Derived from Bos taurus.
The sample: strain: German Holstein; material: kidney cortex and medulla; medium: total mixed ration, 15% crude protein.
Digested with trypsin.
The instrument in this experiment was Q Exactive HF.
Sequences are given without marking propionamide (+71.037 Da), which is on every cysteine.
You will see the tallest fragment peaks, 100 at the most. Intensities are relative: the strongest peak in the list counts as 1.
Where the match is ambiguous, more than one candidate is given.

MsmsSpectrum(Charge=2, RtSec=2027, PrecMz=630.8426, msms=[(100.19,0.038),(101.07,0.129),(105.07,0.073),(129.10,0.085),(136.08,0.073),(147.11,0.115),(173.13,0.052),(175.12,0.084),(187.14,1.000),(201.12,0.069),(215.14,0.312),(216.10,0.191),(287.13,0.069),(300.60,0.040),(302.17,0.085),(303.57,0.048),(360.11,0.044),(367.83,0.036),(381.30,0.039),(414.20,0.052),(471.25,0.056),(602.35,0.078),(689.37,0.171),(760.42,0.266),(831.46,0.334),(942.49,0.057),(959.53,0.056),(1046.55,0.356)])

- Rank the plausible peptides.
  {"TISQAASAGDVIK": "99%"}

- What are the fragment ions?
  a2: 187.14
y11: 1046.55
y9: 831.46
b2: 215.14
y8: 760.42
SQ internal: 216.10
y7: 689.37
immonium Q: 101.07
y1: 147.11
y1-H2O: 129.10
b3: 302.17
y6: 602.35
SQA internal: 287.13
IS internal: 201.12
y10-NH3: 942.49
y10-H2O++: 471.25
IS-CO internal: 173.13

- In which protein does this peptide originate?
  Cytochrome b-c1 complex subunit 2, mitochondrial (UQCRC2, P23004), residues 340 to 352; it is shared, with other genes numbering 2.

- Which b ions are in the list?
  b2 and b3.